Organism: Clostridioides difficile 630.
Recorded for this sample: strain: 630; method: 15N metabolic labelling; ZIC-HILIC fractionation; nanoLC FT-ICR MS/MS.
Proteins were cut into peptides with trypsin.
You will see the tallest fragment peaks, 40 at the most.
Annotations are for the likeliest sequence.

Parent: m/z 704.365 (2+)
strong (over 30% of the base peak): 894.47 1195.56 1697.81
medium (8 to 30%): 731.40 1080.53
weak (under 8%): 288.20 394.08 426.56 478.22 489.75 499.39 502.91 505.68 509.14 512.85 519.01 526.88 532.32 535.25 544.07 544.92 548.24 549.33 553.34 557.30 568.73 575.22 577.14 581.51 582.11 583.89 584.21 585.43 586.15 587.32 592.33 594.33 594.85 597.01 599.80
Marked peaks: 288.20 y2 | 731.40 y6 | 894.47 y7 | 1080.53 y9 | 1195.56 y10
Candidate: LVDADYSQVELR (0.90)
Cleavages seen: 5 of 11 | Taxon: Clostridioides difficile | Measured neutral mass: 1406.715 Da | Stretches of unproven order: L1-V2, A4-D5, S7-E10, L11-R12